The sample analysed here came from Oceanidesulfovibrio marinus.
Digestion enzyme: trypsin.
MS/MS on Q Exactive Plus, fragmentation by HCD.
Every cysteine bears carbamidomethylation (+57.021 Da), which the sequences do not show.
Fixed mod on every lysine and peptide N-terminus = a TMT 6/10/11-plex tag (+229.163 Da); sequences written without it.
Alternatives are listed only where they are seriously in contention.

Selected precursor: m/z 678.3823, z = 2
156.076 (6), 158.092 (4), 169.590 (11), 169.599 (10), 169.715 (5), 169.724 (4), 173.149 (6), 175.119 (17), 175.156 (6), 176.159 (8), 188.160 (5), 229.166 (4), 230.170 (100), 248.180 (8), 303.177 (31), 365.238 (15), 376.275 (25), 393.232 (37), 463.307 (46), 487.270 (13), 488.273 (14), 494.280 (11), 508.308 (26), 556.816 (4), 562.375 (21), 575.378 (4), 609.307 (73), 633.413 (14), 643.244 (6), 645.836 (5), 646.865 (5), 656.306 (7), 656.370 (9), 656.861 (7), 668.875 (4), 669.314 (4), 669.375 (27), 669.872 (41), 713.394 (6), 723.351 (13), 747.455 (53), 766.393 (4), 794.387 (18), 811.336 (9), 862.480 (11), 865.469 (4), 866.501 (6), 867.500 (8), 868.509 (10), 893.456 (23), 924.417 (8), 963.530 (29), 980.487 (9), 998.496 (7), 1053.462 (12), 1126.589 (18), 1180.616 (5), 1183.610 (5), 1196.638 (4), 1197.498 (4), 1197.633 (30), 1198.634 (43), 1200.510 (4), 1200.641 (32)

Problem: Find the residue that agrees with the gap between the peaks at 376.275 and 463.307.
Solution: Observed 87.032, residue mass 87.032, matched to serine (S).

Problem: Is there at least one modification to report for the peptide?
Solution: Nope.

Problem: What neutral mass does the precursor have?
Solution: Subtract 1.00728 from the m/z and multiply the result by 2: 1354.750 Da.

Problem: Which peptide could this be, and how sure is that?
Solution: YTDNAVSK
Conf.: 99%
Competing matches: none

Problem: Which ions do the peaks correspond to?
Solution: 230.170 intact tag; 365.238 a1; 376.275 y1; 393.232 b1; 463.307 y2; 494.280 b2; 562.375 y3; 609.307 b3; 633.413 y4; 669.375 precursor-H2O++; 669.872 precursor-NH3++; 723.351 b4; 747.455 y5; 766.393 a5; 794.387 b5; 862.480 y6; 893.456 b6; 963.530 y7; 980.487 b7

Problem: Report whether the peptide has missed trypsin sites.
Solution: No.

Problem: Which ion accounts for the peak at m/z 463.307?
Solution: For m/z 463.307, the assignment is y2: the last 2 residues (SK), charge 1+.